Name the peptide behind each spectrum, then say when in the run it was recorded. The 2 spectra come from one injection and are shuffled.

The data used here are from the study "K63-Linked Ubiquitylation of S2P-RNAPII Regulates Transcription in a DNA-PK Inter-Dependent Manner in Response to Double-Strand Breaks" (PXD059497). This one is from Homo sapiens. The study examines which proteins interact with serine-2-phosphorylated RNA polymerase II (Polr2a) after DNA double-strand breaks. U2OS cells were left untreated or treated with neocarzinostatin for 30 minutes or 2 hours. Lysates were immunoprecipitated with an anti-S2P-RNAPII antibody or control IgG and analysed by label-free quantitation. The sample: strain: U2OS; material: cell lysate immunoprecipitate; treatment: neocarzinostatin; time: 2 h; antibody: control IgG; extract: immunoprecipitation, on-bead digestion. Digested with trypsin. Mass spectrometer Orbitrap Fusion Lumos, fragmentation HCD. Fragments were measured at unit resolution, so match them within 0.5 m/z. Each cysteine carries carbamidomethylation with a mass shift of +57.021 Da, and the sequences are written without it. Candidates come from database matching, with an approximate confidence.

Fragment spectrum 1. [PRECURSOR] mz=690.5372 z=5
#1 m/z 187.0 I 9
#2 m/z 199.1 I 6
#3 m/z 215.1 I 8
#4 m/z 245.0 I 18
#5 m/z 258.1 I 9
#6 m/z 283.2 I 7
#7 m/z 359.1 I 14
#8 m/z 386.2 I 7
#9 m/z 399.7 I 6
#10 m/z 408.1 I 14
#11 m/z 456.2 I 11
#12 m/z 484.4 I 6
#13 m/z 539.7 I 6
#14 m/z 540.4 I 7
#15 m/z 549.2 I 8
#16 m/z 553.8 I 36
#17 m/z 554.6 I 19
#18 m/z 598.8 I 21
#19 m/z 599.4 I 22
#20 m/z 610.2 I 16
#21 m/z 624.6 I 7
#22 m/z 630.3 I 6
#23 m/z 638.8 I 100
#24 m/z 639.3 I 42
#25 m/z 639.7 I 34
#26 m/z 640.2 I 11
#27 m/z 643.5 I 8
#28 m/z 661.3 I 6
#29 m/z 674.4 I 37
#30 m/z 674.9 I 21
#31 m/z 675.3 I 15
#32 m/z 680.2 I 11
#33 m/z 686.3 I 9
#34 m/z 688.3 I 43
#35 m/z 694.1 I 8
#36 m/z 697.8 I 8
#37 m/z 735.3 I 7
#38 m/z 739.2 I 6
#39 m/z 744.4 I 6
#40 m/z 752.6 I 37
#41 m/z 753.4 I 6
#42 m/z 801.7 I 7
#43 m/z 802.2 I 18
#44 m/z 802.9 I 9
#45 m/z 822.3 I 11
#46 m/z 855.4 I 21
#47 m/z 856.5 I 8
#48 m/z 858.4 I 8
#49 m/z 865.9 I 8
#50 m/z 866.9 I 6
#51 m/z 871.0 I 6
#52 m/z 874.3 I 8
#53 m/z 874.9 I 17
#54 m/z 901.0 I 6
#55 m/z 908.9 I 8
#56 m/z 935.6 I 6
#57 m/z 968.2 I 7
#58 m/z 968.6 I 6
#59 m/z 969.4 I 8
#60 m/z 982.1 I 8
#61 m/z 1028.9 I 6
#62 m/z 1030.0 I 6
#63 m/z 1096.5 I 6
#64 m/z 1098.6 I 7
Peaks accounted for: 661.3 y5; 399.7 y6 2+ +H; 855.4 y7 +G; 968.6 y8 +L; 1096.5 y9 +K; 680.2 y11 2+ +YV; 908.9 y15 2+; 359.1 b3 +RSD; 553.8 b9 2+; 638.8 b11 2+ +LG; 688.3 b12 2+ +V; 752.6 b13 2+ +Q; 874.3 b15 2+ +ED; 697.8 b18 3+ +VDE; 258.1 y2-NH3; 386.2 y3-NH3; 643.5 y5-H2O or y16-H2O 3+; 856.5 y7 13C
What it could be:
* RSDYDREALLGVQEDVDEYVKLGHEEQQK | confident
Eluted at 59.2 min

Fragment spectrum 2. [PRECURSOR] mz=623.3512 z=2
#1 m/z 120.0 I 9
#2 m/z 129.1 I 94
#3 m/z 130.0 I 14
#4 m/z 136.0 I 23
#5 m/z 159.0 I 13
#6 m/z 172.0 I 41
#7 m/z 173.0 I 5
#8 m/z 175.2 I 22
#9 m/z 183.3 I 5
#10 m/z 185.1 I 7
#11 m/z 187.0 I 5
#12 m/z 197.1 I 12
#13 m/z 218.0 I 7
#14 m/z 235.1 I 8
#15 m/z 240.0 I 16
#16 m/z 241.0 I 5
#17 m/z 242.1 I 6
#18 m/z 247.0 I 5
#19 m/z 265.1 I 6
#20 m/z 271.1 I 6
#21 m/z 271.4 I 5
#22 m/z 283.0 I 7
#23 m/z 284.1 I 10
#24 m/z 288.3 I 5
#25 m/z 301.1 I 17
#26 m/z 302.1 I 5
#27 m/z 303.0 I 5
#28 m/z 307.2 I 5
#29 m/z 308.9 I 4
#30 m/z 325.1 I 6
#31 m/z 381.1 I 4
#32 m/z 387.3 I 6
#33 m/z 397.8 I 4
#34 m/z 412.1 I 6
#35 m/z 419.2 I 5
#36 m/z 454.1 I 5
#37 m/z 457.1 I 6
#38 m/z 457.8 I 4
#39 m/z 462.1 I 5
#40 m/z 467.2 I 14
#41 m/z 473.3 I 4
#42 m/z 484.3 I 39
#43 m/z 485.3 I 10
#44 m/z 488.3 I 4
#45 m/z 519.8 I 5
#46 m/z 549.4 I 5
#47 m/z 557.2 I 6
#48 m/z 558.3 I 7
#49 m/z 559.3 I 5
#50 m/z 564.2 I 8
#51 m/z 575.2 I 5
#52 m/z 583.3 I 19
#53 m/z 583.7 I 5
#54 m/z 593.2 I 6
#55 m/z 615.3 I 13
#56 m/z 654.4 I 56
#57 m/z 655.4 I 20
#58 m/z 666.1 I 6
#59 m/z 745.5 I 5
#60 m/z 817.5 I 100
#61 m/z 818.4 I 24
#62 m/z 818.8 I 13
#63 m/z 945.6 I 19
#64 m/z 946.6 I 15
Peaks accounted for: 175.2 y1 +R; 288.3 y2 +L; 387.3 y3 +V; 484.3 y4 +P; 583.3 y5 +V; 654.4 y6 +A; 817.5 y7 +Y; 945.6 y8 +K; 473.3 y8 2+; 172.0 b2 +NG; 301.1 b3 +E; 271.1 y2-NH3; 467.2 y4-NH3; 283.0 b3-H2O; 284.1 b3-NH3; 412.1 b4-NH3; 575.2 b5-NH3; 615.3 parent-NH3 2+; 136.0 imm(Y); 485.3 y4 13C; 655.4 y6 13C; 818.4 y7 13C; 946.6 y8 13C
What it could be:
* NGEKYAVPVLR | confident
Eluted at 19.5 min